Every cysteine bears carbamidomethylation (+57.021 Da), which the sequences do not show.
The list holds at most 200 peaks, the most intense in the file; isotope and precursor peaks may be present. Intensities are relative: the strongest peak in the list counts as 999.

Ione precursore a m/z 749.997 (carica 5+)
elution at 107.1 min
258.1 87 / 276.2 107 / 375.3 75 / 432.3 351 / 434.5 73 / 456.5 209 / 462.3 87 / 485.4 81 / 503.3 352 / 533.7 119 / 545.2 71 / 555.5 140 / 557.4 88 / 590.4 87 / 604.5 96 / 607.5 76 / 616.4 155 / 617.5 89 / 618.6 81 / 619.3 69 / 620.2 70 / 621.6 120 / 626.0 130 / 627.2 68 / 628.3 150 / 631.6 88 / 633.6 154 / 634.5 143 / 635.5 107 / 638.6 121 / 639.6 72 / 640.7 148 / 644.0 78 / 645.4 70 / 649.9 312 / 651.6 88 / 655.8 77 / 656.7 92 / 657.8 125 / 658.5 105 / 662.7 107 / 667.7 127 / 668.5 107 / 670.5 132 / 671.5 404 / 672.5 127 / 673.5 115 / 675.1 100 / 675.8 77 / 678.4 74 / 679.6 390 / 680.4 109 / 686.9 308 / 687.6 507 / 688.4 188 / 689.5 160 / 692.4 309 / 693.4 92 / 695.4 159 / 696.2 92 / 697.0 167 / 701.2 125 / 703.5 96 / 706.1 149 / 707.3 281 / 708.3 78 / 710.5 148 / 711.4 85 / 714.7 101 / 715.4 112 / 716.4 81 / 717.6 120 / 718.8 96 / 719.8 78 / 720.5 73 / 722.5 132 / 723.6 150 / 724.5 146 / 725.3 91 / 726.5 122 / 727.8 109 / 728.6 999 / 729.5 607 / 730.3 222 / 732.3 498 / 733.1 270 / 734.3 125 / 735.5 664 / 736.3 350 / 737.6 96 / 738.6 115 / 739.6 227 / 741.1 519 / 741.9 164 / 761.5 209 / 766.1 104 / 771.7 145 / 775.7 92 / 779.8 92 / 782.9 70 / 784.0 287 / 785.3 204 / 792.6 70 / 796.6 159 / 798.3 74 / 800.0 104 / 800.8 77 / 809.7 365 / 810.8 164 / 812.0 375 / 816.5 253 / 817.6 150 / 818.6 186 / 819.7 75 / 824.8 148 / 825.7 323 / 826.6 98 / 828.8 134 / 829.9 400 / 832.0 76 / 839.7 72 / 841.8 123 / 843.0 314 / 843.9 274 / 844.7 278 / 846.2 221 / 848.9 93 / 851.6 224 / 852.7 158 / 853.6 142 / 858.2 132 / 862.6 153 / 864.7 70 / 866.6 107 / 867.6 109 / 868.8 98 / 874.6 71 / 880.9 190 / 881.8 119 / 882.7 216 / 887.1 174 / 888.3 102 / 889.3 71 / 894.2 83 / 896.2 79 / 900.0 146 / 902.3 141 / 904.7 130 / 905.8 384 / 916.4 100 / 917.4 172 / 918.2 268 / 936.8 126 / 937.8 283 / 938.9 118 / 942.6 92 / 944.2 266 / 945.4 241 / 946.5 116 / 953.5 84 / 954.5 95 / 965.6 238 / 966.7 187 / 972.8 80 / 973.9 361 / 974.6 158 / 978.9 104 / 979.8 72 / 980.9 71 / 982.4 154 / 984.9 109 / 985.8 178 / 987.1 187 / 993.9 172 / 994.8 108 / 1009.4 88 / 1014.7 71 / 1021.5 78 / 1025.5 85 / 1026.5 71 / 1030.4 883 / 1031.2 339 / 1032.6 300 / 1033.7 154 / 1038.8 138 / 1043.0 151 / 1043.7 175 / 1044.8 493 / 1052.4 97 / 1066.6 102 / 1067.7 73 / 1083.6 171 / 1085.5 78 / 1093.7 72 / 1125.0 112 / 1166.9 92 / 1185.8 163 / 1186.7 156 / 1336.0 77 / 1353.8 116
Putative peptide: LAVQSTDHPTALVLTRQNLPTIDQTSEEALAGVEK
Match probability: 90%
Lower-ranked matches: none
Modified residues: none; Chemical formula: C161H269N45O57; Explained intensity: 13%; Backbone bonds with an ion: 12 of 34; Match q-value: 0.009; Protein: Transketolase (tkt, P45694); Species: Bacillus subtilis; Observed mass: 3744.949 Da; Stretches of unproven order: L1-D7, H8-N18, P20-I22, D23-T25, S26-E27, E34-K35
Marked peaks: y2 +EK (276.2) | y3 +V (375.3) | y4 +G (432.3) | y5 +A (503.3) | y6 +L (616.4) | y7 +A (687.6) | y8 +E (816.5) | y10 +SE (1032.6) | b7 (715.4) | b18(2+) (973.9) | b19(2+) +L (1030.4) | b22(2+) +PTI (1185.8) | b25(3+) +DQT (905.8) | y8+i (817.6) | y10+i (1033.7)

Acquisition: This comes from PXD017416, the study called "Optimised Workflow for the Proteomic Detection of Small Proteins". Species: Bacillus subtilis subsp. subtilis str. 168. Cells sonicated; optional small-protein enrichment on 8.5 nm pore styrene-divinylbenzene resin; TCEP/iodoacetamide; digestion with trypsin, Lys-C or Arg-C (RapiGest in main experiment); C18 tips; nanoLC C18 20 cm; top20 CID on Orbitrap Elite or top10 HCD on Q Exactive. The sample: strain: 168 trp+; material: cells; extract: Lys-C digest; method: LTQ Orbitrap Elite, CID. Digestion of the proteins employed trypsin. The method of fragmentation was CID. Expect fragment mass errors of up to 0.5 m/z.